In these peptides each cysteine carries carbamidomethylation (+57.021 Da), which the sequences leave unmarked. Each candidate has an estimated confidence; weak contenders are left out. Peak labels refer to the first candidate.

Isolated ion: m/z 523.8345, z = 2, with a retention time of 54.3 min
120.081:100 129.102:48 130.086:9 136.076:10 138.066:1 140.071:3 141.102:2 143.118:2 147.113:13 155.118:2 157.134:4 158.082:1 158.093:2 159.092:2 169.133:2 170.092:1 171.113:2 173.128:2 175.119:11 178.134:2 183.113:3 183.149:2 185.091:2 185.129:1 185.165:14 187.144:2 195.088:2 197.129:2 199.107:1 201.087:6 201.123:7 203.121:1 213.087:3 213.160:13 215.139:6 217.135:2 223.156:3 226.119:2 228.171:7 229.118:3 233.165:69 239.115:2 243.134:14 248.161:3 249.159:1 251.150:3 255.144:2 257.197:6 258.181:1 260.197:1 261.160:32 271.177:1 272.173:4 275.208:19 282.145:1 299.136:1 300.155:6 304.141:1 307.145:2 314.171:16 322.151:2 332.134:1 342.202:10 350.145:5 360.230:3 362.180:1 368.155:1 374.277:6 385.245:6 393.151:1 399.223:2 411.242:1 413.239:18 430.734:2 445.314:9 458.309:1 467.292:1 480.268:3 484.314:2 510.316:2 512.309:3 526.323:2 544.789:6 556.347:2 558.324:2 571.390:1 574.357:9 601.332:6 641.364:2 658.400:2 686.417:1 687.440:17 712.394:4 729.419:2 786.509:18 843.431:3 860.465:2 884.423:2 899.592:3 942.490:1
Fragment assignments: 120.081 immonium F | 233.165 a2 | 129.102 y1-H2O | 261.160 b2 | 275.208 y2 | 413.239 internal-VLEA | 786.509 y7 | 687.440 y6 | 314.171 internal-LEA | 243.134 internal-LE | 185.165 internal-LV-CO | 213.160 internal-LV | 147.113 y1 | 342.202 internal-VLE | 574.357 y5 | 130.086 y1-NH3 | 445.314 y4 | 228.171 internal-VK | 201.087 internal-EA | 215.139 internal-LE-CO | 385.245 y7-NH3++ | 374.277 y3 | 300.155 internal-EAV | 257.197 y2-H2O | 360.230 b3 | 899.592 y8 | 143.118 internal-AV-CO | 556.347 y5-H2O | 171.113 internal-AV | 258.181 y2-NH3 | 282.145 internal-EAV-H2O
Sequences that fit: {"FLVLEAVKK": "99%"}
Modifications: none; Chemical formula: C51H87N11O12; Calculated mass: 1045.6536 Da; Error: +0.8 ppm; Backbone bonds with an ion: 8 of 8; From protein: Tex protein, putative (TDE_1012, Q73NY8); Order not fixed by the main ion series: none

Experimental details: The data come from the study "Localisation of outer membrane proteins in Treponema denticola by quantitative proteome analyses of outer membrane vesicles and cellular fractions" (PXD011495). The sample under study is from Treponema denticola ATCC 35405. Recorded for this sample: strain: ATCC 35405. For digestion, trypsin was used. Source instrument: Q Exactive.